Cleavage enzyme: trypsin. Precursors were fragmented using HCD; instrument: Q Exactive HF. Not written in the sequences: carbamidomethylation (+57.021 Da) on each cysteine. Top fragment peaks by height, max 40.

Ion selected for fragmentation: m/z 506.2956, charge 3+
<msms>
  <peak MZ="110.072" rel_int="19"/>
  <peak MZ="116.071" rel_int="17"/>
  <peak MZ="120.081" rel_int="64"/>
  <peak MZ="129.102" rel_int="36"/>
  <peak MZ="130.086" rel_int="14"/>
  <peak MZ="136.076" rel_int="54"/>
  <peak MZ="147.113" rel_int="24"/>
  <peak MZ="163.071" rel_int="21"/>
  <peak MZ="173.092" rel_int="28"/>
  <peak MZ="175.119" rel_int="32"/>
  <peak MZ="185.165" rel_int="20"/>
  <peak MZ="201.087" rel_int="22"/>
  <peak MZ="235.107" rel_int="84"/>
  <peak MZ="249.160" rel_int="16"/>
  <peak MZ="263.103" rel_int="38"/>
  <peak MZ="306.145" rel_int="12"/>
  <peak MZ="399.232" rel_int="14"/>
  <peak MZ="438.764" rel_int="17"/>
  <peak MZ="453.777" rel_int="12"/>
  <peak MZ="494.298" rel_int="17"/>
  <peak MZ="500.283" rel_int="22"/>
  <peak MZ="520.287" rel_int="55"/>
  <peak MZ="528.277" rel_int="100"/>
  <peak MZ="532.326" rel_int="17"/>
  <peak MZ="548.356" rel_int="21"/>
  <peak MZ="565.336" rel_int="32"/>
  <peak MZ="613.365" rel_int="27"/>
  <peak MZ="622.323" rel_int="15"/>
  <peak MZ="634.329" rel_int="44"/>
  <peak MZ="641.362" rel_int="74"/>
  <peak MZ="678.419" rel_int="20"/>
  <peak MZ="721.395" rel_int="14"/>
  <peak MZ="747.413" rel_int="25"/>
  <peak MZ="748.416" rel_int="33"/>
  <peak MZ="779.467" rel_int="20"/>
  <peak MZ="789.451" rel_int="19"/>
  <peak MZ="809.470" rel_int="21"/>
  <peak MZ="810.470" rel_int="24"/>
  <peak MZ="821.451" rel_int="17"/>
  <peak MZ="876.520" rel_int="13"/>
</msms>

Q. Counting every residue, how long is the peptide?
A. Length: 13 residues.

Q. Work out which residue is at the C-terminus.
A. K, that is, lysine.

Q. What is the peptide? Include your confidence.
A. RIEELPTIAAYLK (prob. 99%)

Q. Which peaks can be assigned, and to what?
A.
528.28 → b4
641.36 → b5
136.08 → immonium Y
129.10 → y1-H2O
565.34 → y5
613.37 → a5
147.11 → y1
500.28 → a4
678.42 → y6
779.47 → y7
438.76 → y8++
494.30 → y4
821.45 → b7-H2O
399.23 → b3
721.40 → b6-NH3
130.09 → y1-NH3
876.52 → y8
306.15 → int(AAY)

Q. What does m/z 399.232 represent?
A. The peak at m/z 399.232 is assigned to b3, which represents the first 3 residues (RIE), charge 1+.

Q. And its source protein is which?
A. GST C-terminal domain-containing protein (pdam_00022954, A0A3M6UKI9, Pocillopora damicornis), residues 39 to 51.

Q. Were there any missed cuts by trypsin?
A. 1 missed, following R1.

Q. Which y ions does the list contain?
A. y1, y4, y5, y6, y7 and y8.